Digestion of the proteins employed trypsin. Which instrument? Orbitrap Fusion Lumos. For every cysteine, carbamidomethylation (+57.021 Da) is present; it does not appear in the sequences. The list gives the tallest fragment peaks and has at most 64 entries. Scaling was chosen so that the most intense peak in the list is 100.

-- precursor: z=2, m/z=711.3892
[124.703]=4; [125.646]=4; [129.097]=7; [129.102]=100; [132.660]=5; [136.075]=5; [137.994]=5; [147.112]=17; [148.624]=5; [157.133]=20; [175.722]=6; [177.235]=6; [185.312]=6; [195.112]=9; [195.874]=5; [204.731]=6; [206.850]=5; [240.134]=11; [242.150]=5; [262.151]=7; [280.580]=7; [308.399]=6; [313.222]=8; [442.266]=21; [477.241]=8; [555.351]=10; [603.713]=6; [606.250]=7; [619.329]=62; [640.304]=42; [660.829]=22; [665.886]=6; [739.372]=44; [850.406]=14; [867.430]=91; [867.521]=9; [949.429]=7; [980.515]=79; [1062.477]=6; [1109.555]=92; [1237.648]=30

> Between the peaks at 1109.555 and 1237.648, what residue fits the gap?
The step is 128.093; lysine (K) has residue mass 128.095 and matches it.

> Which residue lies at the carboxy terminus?
The residue is arginine (R).

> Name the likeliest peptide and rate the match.
AIKEIQVYTNSR
Match probability: 99%

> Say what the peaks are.
y9: 1109.56
y7: 867.43
y8: 980.52
y10(2+): 619.33
y6: 739.37
y5: 640.30
y10: 1237.65
b4: 442.27
a2: 157.13
y7-NH3: 850.41
b5: 555.35
y4: 477.24
b3: 313.22
y2: 262.15
Imm-Y: 136.08
internal-IQ: 242.15

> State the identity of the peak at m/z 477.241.
At m/z 477.241 the ion is y4, which denotes the last 4 residues (TNSR), charge 1+.